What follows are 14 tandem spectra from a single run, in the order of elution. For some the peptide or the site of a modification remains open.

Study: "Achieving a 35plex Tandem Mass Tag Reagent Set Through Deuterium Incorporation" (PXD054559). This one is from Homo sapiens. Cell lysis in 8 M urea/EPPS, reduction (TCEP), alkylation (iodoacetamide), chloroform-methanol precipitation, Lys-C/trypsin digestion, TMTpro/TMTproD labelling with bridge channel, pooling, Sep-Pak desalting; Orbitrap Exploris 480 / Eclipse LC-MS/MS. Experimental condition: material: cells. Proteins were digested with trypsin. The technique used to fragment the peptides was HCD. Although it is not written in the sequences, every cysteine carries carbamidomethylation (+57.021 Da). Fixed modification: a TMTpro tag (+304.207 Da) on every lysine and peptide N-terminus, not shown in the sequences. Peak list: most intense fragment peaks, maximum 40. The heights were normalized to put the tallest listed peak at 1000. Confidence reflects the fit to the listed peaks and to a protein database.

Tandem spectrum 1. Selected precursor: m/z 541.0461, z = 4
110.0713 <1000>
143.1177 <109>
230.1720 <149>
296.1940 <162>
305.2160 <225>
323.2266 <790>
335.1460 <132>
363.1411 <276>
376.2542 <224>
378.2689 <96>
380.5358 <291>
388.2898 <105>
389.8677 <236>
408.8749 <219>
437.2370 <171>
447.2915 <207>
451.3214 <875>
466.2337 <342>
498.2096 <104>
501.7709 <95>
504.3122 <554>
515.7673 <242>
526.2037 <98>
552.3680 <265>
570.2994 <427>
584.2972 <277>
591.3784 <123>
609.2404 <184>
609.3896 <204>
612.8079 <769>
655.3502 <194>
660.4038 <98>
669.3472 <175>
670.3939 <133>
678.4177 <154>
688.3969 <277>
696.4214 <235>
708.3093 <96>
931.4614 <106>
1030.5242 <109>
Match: QN[Ammonia-loss]HYTVHGLQSGTK (toss-up, 40%); Q[Ammonia-loss]NHYTVHGLQSGTK (long shot, 30%); anything else (long shot, 30%)
Neutral mass: 2160.155 Da
Matched peaks, taking the likeliest candidate: 110.0713: H immonium, 451.3214: y1, 612.8079: b8 2+, 466.2337: b5 2+, 584.2972: b7 2+, 552.3680: y2, 515.7673: b6 2+, 389.8677: b7 3+, 696.4214: y4, 305.2160: cleaved tag, 408.8749: b8 3+, 609.3896: y3, 669.3472: b9 2+, 296.1940: y3-H2O 2+, 678.4177: y4-H2O, 591.3784: y3-H2O, 1030.5242: b6, 931.4614: b5

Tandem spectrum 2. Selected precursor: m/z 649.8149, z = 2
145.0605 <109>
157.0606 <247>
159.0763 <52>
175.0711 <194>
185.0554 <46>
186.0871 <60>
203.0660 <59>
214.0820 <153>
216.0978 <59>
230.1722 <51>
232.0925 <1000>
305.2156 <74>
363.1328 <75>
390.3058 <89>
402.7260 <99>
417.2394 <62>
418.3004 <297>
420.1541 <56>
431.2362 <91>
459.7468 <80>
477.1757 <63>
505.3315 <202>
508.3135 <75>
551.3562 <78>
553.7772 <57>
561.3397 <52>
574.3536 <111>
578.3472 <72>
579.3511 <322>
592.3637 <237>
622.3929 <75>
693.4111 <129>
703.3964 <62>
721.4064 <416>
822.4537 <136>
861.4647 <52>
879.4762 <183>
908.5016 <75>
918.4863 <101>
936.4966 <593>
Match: LSSETGGMGSS[Dehydrated] (toss-up, 45%); LSSETGGMGS[Dehydrated]S (toss-up, 45%)
Neutral mass: 1297.615 Da
Matched peaks, taking the likeliest candidate: 232.0925: y3, 936.4966: b7, 721.4064: b4, 418.3004: b1, 157.0606: y2-H2O, 592.3637: b3, 505.3315: b2, 175.0711: y2, 879.4762: b6, 214.0820: y3-H2O, 822.4537: b5, 693.4111: a4, 574.3536: b3-H2O, 145.0605: GS internal, 918.4863: b7-H2O, 390.3058: a1, 908.5016: a7, 363.1328: y4, 305.2156: cleaved tag, 477.1757: y6, 703.3964: b4-H2O, 216.0978: TGG internal, 420.1541: y5, 159.0763: TG internal, 861.4647: b6-H2O

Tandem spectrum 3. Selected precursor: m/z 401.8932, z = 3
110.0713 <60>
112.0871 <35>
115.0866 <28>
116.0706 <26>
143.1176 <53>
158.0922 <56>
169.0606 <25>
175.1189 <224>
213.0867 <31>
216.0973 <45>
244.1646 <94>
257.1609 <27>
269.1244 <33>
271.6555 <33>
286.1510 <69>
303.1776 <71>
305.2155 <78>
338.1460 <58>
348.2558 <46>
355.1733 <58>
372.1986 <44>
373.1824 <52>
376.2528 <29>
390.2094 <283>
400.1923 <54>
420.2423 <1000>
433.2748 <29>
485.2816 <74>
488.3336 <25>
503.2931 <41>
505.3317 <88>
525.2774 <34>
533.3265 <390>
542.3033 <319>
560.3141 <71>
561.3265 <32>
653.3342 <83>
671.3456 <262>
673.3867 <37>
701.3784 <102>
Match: unknown
Neutral mass: 1202.658 Da

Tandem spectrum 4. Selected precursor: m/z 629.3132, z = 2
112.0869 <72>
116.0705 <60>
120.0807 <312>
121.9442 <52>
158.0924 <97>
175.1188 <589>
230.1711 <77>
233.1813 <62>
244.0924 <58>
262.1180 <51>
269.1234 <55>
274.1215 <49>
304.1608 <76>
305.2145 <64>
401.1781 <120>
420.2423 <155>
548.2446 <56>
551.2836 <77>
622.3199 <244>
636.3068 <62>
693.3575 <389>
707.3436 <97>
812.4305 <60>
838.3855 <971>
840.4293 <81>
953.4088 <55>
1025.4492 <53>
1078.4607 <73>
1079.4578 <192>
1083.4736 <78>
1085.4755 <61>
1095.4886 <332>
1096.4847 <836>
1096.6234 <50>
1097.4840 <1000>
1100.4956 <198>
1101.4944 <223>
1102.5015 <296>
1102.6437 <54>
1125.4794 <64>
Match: DMAAFNER (near certain, 99%)
Modified residues: only the fixed ones
Neutral mass: 1256.612 Da
Matched peaks: 838.3855: y7, 175.1188: y1, 693.3575: b4, 120.0807: F immonium, 622.3199: b3, 420.2423: b1, 401.1781: y3-NH3, 707.3436: y6, 158.0924: y1-NH3, 840.4293: b5, 551.2836: b2, 304.1608: y2, 112.0869: R-NH3 immonium, 305.2145: cleaved tag, 636.3068: y5, 812.4305: a5, 244.0924: NE internal, 548.2446: y4-NH3, 262.1180: FN internal, 274.1215: MAA internal

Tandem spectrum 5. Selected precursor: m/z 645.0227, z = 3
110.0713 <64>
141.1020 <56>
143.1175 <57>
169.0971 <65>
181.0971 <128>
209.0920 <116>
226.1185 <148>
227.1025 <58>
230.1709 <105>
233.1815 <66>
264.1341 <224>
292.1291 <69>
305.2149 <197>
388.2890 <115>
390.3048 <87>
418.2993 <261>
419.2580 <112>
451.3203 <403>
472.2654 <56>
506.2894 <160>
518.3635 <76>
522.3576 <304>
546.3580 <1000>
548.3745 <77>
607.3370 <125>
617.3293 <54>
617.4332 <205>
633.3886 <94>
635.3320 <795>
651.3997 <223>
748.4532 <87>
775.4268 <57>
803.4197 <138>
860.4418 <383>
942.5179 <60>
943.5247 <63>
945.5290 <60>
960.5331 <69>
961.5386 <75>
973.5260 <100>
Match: NSEPAGLET[Dehydrated]PEAK (likely, 65%); NSEPAGLE[Dehydrated]TPEAK (long shot, 25%)
Neutral mass: 1932.046 Da
Matched peaks, taking the likeliest candidate: 635.3320: b3, 451.3203: y1, 860.4418: b6, 522.3576: y2, 651.3997: y3, 305.2149: cleaved tag, 506.2894: b2, 226.1185: PAG internal, 803.4197: b5, 181.0971: T[Dehydrated]P internal, 607.3370: a3, 209.0920: EP-H2O internal, 419.2580: b1, 973.5260: b7, 633.3886: y3-H2O, 748.4532: y4, 961.5386: y6 M+1, 960.5331: y6, 169.0971: PA internal, 943.5247: y6-H2O M+1, 942.5179: y6-H2O, 945.5290: a7, 227.1025: EP internal, 775.4268: a5, 141.1020: PA-CO internal

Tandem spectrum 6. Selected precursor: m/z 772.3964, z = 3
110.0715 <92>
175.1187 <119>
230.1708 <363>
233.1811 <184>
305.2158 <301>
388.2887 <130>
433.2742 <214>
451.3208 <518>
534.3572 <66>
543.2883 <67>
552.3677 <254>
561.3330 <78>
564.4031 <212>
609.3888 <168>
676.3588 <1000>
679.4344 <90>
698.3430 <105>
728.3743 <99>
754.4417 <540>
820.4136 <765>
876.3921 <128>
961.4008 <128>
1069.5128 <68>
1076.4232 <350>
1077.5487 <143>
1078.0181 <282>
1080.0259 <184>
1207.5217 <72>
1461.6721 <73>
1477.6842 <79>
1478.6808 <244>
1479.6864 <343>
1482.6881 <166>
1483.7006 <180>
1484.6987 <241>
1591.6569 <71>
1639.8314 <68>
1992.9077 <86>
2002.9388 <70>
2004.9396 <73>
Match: QQDPSPGSNLGGGDDLK plus a sodium ion in place of a proton (+21.982 Da), site not determined (toss-up, 40%); anything else (toss-up, 60%)
Neutral mass: 2314.167 Da
Matched peaks: 676.3588: b3, 820.4136: y14 2+, 451.3208: y1, 305.2158: cleaved tag, 433.2742: b1, 564.4031: y2, 728.3743: y12 2+, 679.4344: y3, 561.3330: b2, 1639.8314: y14

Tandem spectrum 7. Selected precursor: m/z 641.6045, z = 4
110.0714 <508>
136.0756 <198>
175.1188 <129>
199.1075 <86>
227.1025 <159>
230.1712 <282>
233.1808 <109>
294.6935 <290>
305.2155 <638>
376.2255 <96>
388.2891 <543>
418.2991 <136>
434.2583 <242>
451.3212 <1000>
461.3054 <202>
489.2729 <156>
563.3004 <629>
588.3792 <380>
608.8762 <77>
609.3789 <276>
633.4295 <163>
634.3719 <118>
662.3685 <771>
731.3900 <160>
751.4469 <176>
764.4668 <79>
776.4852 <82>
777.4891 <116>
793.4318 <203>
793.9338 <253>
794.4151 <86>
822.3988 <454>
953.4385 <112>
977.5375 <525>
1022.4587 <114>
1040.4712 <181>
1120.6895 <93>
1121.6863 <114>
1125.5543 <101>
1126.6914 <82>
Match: EEVCMSLKPEYHK picked at isotope +1 (near certain, 99%)
Modified residues: only the fixed ones
Neutral mass: 2562.389 Da (M+1 peak)
Matched peaks: 451.3212: y1, 662.3685: b3, 305.2155: cleaved tag, 563.3004: b2, 977.5375: y5, 110.0714: H immonium, 822.3988: b4, 588.3792: y2, 294.6935: y2 2+, 793.9338: b8 2+ M+1, 434.2583: b1, 793.4318: b8 2+, 136.0756: Y immonium, 1040.4712: b6, 751.4469: y3, 633.4295: SLK internal, 227.1025: PE internal, 489.2729: y5 2+, 634.3719: a3, 1022.4587: b6-H2O, 953.4385: b5, 376.2255: y3 2+, 199.1075: PE-CO internal, 764.4668: MSLK internal

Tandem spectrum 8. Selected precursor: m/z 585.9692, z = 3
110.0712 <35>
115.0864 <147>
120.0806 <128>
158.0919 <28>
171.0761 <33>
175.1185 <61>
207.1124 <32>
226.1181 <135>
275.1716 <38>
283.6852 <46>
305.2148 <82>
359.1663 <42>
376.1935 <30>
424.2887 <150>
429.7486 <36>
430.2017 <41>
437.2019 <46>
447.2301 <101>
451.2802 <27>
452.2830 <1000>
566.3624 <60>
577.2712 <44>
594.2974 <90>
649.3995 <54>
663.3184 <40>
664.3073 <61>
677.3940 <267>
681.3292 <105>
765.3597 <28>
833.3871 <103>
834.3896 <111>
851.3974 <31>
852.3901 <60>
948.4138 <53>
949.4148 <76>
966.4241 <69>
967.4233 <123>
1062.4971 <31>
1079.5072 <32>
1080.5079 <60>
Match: FPQLDST[Dehydrated]SFANSR (toss-up, 40%); FPQLDS[Dehydrated]TSFANSR (toss-up, 40%); anything else (long shot, 20%)
Neutral mass: 1754.886 Da
Matched peaks, taking the likeliest candidate: 452.2830: b1, 677.3940: b3, 424.2887: a1, 226.1181: PQ internal, 120.0806: F immonium, 834.3896: y8-H2O M+1, 681.3292: y6, 833.3871: y8-H2O, 447.2301: y4, 594.2974: y5, 305.2148: cleaved tag, 966.4241: y9, 175.1185: y1, 664.3073: y6-NH3, 649.3995: a3, 948.4138: y9-H2O, 577.2712: y5-NH3, 359.1663: y3-NH3, 430.2017: y4-NH3, 663.3184: y6-H2O, 171.0761: ST[Dehydrated] internal, 1079.5072: y10, 851.3974: y8, 376.1935: y3, 158.0919: y1-NH3

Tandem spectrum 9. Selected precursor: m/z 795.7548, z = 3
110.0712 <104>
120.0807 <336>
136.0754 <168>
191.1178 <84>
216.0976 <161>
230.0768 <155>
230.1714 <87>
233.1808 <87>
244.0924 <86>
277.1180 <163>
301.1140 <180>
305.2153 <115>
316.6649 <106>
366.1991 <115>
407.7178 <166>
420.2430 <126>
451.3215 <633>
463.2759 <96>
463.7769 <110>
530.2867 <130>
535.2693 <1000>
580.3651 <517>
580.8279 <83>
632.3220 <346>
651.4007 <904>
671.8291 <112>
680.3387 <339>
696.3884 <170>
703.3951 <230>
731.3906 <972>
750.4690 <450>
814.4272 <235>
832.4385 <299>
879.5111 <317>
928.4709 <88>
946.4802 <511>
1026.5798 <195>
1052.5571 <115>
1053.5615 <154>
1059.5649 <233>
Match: DDPVTNLN[Deamidated]NAFEVAEK (toss-up, 50%); DDPVTNLNN[Deamidated]AFEVAEK (toss-up, 45%)
Neutral mass: 2384.243 Da
Matched peaks, taking the likeliest candidate: 535.2693: b2, 731.3906: b4, 651.4007: y3, 451.3215: y1, 580.3651: y2, 946.4802: b6, 750.4690: y4, 632.3220: b3, 120.0807: F immonium, 879.5111: y5, 832.4385: b5, 814.4272: b5-H2O, 1059.5649: b7, 703.3951: a4, 1026.5798: y6, 301.1140: N[Deamidated]NA internal, 277.1180: FE internal, 216.0976: TN internal, 230.0768: N[Deamidated]N internal, 420.2430: b1, 305.2153: cleaved tag, 928.4709: b6-H2O

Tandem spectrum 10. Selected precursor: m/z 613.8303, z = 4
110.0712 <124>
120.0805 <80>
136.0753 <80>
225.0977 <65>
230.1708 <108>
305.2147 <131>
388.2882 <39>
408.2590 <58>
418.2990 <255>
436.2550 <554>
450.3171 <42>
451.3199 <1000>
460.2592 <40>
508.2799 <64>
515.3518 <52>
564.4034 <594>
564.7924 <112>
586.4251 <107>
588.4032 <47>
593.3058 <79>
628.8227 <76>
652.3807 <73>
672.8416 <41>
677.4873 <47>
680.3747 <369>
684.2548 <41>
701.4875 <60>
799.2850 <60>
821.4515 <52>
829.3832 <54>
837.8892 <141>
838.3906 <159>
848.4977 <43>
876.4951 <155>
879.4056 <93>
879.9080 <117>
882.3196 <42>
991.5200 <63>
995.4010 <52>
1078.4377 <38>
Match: MPFPVN[Deamidated]HGASSEDTLLK (near certain, 99%)
Modified residues: deamidation on N6
Neutral mass: 2451.292 Da
Matched peaks: 451.3199: y1, 564.4034: y2, 436.2550: b1, 680.3747: b3, 838.3906: b13 2+ M+1, 876.4951: b5, 837.8892: b13 2+, 305.2147: cleaved tag, 110.0712: H immonium, 879.9080: b14-NH3 2+, 564.7924: b7 2+, 879.4056: b14-H2O 2+, 120.0805: F immonium, 593.3058: b8 2+, 628.8227: b9 2+, 652.3807: a3, 991.5200: b6, 408.2590: a1, 829.3832: b13-NH3 2+, 677.4873: y3, 848.4977: a5

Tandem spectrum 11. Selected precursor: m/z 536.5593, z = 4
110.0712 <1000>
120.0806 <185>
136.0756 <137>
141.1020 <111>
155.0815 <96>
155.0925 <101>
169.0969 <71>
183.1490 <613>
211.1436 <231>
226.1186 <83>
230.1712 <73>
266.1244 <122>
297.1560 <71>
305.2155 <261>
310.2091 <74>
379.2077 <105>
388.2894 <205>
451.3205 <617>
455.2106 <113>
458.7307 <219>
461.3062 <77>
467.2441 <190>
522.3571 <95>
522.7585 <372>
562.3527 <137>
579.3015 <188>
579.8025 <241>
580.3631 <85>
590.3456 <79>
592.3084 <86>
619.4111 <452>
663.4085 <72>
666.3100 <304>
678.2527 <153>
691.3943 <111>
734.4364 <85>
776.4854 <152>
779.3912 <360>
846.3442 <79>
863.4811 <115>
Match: DDMIHQLPLLT[Dehydrated]EK (very likely, 85%); DDMIHQLPLLTE[Dehydrated]K (long shot, 5%)
Modified residues: dehydration on T11
Neutral mass: 2142.208 Da
Matched peaks, taking the likeliest candidate: 110.0712: H immonium, 451.3205: y1, 183.1490: LP-CO internal, 522.7585: b6 2+, 779.3912: b4, 666.3100: b3, 305.2155: cleaved tag, 579.8025: b7 2+ M+1, 211.1436: LP internal, 458.7307: b5 2+, 579.3015: b7 2+, 776.4854: y4, 562.3527: y2-H2O, 266.1244: HQ internal, 379.2077: IHQ internal, 580.3631: y2

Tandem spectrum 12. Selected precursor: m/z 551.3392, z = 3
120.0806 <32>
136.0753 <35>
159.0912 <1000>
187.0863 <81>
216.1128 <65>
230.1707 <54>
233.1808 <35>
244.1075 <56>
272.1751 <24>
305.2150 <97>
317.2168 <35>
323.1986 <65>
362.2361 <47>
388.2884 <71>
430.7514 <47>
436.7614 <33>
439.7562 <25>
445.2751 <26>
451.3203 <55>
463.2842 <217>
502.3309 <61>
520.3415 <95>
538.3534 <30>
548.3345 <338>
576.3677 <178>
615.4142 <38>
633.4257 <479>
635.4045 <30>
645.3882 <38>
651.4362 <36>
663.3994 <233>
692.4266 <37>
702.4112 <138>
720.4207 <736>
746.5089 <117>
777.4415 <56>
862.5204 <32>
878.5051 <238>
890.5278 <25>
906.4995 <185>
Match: no reliable match
Neutral mass: 1650.996 Da

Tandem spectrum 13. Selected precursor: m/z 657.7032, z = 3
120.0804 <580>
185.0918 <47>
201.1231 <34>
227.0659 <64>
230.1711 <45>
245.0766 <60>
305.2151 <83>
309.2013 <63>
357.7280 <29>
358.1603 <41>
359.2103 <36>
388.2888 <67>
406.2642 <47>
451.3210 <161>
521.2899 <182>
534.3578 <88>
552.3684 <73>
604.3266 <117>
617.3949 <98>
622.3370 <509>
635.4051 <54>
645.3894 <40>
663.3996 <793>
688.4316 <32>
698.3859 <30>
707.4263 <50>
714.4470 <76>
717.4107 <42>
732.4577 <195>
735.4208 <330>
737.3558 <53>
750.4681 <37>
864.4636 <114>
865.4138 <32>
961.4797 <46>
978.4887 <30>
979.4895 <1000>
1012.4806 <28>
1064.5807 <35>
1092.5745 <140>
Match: not identified
Neutral mass: 1970.088 Da

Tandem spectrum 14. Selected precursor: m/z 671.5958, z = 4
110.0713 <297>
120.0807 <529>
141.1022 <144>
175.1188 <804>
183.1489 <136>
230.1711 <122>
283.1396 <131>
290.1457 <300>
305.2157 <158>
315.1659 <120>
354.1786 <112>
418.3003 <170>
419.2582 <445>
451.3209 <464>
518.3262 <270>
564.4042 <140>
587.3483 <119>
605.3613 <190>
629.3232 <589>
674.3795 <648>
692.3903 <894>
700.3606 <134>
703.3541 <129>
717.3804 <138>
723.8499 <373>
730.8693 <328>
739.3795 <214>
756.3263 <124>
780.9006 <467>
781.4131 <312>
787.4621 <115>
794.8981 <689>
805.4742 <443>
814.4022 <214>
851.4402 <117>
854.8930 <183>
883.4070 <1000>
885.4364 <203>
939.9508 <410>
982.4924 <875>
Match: NVSSILGFDSNQLPANAPIEDR + a sodium ion in place of a proton (+21.982 Da) (site open) (very likely, 90%)
Neutral mass: 2682.354 Da
Matched peaks: 883.4070: y16 2+, 692.3903: b4, 982.4924: y9, 175.1188: y1, 674.3795: b4-H2O, 629.3232: y5, 120.0807: F immonium, 419.2582: b1, 805.4742: b5, 939.9508: y17 2+, 290.1457: y2, 518.3262: b2, 814.4022: y7, 885.4364: y8, 605.3613: b3, 854.8930: y15 2+, 305.2157: cleaved tag, 700.3606: y6, 283.1396: PAN internal, 315.1659: y5 2+, 587.3483: b3-H2O, 787.4621: b5-H2O, 354.1786: PANA internal